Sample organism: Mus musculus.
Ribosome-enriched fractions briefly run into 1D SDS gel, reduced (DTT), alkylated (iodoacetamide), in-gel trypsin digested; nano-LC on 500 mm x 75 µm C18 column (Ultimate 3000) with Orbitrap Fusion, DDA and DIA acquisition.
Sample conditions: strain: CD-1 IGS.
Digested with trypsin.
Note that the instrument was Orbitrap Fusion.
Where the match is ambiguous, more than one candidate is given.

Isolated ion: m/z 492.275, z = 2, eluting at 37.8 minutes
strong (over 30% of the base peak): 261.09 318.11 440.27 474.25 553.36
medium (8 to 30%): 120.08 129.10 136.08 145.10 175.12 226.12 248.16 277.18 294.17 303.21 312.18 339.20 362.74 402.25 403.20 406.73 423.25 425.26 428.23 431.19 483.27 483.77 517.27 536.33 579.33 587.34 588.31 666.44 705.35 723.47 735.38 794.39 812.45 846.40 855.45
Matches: {"YN[-17.0265]GLIHRK": "75%"}
Measured neutral mass: 982.535 Da
Labelled peaks: {"303.21": "y2", "440.27": "y3", "553.36": "y4", "277.18": "y4++", "666.44": "y5", "723.47": "y6", "261.09": "b2", "318.11": "b3", "431.19": "b4", "129.10": "y1-H2O", "423.25": "y3-NH3", "536.33": "y4-NH3", "403.20": "a4", "483.27": "parent-H2O++", "483.77": "parent-NH3++", "294.17": "internal HR", "136.08": "imm(Y)"}